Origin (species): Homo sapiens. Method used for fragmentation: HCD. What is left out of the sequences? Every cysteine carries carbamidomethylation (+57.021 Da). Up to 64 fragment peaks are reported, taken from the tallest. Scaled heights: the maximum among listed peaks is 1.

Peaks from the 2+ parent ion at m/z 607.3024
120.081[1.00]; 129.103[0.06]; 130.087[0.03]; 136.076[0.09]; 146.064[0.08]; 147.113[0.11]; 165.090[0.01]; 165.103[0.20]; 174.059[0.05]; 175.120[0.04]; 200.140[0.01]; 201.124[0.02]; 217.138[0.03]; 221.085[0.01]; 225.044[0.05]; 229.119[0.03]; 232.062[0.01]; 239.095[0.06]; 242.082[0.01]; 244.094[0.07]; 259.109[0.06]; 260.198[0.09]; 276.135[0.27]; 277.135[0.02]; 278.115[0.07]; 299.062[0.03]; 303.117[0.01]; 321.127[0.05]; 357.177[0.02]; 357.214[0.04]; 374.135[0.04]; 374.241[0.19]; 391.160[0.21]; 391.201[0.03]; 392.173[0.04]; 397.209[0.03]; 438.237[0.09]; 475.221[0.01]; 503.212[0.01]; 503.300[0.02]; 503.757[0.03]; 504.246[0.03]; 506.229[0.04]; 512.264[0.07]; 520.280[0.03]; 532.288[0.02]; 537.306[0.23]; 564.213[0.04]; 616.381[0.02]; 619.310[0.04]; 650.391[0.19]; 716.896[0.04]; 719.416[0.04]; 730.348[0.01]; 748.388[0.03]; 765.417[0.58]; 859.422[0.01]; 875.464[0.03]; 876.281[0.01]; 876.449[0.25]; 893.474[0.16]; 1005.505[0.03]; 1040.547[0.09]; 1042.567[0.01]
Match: [Acetyl]-MFQDLYNLK [99%]
PTMs: acetylation on the N-terminus; Formula: C56H84N12O16S; Error: +4.4 ppm; Matched intensity: 82%; Source protein: Leucine-rich repeat and immunoglobulin-like domain-containing nogo receptor-interacting protein 1 (LINGO1, Q96FE5); Residues: 162-170; Observed mass: 1212.590 Da
Peaks accounted for: 120.081 (F immonium); 129.103 (y1-H2O); 130.087 (y1-NH3); 136.076 (Y immonium); 146.064 (a1); 147.113 (y1); 174.059 (b1); 201.124 (int. DL-CO); 229.119 (int. DL); 244.094 (int. QD); 260.198 (y2); 276.135 (int. FQ); 278.115 (int. YN); 303.117 (b2-H2O); 321.127 (b2); 357.177 (int. QDL); 357.214 (y3-NH3); 374.241 (y3); 391.160 (int. FQD); 391.201 (int. LYN); 438.237 (y7-H2O 2+); 504.246 (int. FQDL); 506.229 (int. DLYN); 512.264 (y8-NH3 2+); 520.280 (y4-NH3); 537.306 (y4); 564.213 (b4); 650.391 (y5); 748.388 (y6-NH3); 765.417 (y6); 875.464 (y7-H2O); 876.449 (y7-NH3); 893.474 (y7); 1040.547 (y8)